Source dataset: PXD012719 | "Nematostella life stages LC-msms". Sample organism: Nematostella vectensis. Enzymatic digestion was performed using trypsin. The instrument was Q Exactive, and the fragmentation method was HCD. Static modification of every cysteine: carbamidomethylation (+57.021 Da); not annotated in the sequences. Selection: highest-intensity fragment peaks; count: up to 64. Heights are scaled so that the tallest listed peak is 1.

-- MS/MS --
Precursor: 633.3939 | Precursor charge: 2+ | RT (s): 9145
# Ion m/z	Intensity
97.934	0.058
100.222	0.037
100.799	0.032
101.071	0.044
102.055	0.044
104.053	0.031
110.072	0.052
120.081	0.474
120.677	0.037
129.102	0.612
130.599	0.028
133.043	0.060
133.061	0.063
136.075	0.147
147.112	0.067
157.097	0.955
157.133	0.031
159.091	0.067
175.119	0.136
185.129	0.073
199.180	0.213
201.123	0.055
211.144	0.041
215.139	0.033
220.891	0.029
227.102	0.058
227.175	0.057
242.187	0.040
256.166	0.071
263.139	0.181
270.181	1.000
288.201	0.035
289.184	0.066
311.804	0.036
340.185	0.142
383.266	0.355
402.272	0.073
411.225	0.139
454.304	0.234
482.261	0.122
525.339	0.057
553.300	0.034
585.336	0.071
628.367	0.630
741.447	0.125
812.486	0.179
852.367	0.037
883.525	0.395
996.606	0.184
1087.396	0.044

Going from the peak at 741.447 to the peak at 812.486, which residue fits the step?
Between the peaks lies a gap of 71.039, matching alanine (A), for which the residue mass is 71.037.

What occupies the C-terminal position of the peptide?
Lysine (K)

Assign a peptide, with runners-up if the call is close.
(carb)-ILIAAIPEIAAK - 0.90

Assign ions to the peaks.
102.06: imm(E) | 129.10: a1 | 147.11: y1 | 157.10: b1 | 157.13: IA-CO internal | 185.13: IA internal | 199.18: LI-CO internal | 201.12: y2-NH3 | 211.14: IP internal | 227.10: PE internal | 227.18: LI internal | 242.19: a2 | 256.17: IAA internal | 270.18: b2 | 289.18: y3 | 340.19: IPE internal | 383.27: b3 | 402.27: y4 | 411.23: AIPE internal | 454.30: b4 | 482.26: PEIAA internal | 525.34: b5 | 628.37: y6 | 741.45: y7 | 812.49: y8 | 883.53: y9 | 996.61: y10

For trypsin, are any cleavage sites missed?
No.